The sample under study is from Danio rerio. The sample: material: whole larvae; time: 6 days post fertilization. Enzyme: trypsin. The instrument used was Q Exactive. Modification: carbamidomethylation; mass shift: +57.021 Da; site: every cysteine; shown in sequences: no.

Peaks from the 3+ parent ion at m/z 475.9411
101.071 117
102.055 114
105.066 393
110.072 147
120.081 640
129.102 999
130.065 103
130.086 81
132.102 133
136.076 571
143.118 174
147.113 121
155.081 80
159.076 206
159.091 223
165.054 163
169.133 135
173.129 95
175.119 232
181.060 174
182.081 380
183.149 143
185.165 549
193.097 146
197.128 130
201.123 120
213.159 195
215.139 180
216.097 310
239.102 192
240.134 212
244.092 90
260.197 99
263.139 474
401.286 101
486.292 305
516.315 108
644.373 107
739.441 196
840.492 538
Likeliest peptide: SQLEKPVQDLIR (0.90)
Modified residues: none | Chemical formula: C62H108N18O20 | Monoisotopic mass: 1424.7987 Da | Error: +1.9 ppm | Source protein: Poly [ADP-ribose] polymerase 1 (parp1, Q5RHR0) | Position in protein: 662-673 | Protein's organism: Danio rerio | Measured neutral mass: 1424.801 Da | Order not shown by the fragments: S1-Q2, L3-K5, P6-V7
Annotation:
175.119 y1+
401.286 y3+
516.315 y4+
644.373 y5+
840.492 y7+
216.097 b2+
101.071 imm(Q)
102.055 imm(E)